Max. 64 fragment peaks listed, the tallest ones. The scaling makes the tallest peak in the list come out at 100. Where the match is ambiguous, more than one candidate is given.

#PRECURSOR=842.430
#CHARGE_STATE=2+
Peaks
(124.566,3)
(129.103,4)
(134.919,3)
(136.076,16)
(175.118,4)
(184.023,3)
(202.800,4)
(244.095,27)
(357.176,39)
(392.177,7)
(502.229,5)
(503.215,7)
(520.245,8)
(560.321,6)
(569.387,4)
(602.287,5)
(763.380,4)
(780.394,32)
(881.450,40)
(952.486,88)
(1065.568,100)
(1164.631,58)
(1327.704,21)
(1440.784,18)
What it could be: {"QDLYVLATGYSGQLR": "90%"}
Share of listed intensity explained: 95%
Backbone bonds with an ion: 9 of 14
Precursor neutral mass: 1682.845 Da
Residues the ladder does not order: Q1-D2, G9-Y10, S11-L14
Matched peaks: 136.076 = imm(Y) | 175.118 = y1 | 244.095 = b2 | 357.176 = b3 | 502.229 = b4-H2O | 503.215 = b4-NH3 | 520.245 = b4 | 560.321 = y5 | 602.287 = b5-NH3 | 763.380 = y7-NH3 | 780.394 = y7 | 881.450 = y8 | 952.486 = y9 | 1065.568 = y10 | 1164.631 = y11 | 1327.704 = y12 | 1440.784 = y13

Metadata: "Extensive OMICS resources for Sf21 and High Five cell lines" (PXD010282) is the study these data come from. Species in the dataset: Spodoptera frugiperda and Trichoplusia ni. Cleaved with trypsin. Fragment peaks have been charge-reduced to 1+ wherever their charge could be determined.